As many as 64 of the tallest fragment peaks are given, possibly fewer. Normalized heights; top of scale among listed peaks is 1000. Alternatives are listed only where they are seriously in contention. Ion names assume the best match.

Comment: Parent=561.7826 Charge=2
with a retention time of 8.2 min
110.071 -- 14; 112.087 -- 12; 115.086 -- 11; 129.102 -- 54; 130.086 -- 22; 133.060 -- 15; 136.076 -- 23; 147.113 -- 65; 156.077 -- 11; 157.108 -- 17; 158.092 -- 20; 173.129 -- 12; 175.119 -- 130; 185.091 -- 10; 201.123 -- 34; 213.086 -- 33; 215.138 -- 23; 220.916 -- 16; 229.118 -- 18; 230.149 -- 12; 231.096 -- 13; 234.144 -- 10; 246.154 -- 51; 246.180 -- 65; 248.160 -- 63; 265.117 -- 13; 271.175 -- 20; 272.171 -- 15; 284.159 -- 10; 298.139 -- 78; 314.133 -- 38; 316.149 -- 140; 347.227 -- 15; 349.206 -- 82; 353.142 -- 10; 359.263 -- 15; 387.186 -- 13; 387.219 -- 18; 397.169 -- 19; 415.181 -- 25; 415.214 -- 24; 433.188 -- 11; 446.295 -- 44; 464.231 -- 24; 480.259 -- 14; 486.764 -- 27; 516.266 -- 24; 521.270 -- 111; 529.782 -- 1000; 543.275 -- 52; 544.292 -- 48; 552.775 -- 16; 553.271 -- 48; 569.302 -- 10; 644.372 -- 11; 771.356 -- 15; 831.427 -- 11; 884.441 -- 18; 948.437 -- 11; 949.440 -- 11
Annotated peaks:
mz,ion
175.12,y1
948.44,b8
157.11,y1-H2O
158.09,y1-NH3
271.18,y2-NH3
272.17,y5-H2O²⁺
644.37,y6-CH4SO
949.44,y8-NH3
884.44,b8-CH4SO
529.78,p-CH4SO²⁺
552.78,p-H2O²⁺
553.27,p-NH3²⁺
112.09,immonium R-NH3
Proposed sequence: REEM[Oxidation]SSVLR
Certainty: 0.60
Measured neutral mass: 1121.551 Da

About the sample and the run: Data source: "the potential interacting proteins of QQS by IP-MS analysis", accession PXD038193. The sample is from Arabidopsis thaliana. For digestion, trypsin was used. Instrument used: LTQ. Fragmentation used: HCD.